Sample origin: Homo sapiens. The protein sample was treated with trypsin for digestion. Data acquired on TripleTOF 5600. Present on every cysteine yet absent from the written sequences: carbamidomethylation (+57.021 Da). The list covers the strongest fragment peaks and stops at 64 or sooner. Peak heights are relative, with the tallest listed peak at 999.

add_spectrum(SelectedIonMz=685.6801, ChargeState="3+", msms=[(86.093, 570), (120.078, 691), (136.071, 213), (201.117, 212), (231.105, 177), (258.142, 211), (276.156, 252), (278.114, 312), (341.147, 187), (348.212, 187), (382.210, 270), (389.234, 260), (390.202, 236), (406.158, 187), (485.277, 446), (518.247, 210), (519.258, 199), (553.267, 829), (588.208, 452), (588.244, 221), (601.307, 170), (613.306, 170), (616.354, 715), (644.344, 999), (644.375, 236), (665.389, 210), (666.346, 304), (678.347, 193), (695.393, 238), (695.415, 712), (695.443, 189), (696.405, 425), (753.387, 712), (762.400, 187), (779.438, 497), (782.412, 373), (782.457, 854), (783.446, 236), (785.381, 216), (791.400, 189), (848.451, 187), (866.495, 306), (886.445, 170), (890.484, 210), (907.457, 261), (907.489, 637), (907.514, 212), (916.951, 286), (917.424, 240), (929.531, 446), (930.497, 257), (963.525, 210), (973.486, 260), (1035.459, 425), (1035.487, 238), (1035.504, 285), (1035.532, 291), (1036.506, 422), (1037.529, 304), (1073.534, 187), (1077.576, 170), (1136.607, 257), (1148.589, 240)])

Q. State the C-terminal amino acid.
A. Lysine, written K.

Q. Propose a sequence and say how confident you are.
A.
  YRGPGIFEDLQNYILEK (prob. 99%)

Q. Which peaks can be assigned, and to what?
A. 644.344 b6; 616.354 a6; 120.078 imm F; 907.489 y7; 779.438 y6; 782.412 y13-H2O^2+; 389.234 y3; 276.156 y2; 1148.589 b10; 1035.487 b9; 390.202 internal IFE; 258.142 y2-H2O; 518.247 b9^2+; 665.389 y5; 519.258 internal LQNY; 791.400 y13^2+; 762.400 y6-NH3

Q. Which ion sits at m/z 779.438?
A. At m/z 779.438: y6, corresponding to the last 6 residues (NYILEK), charge 1+.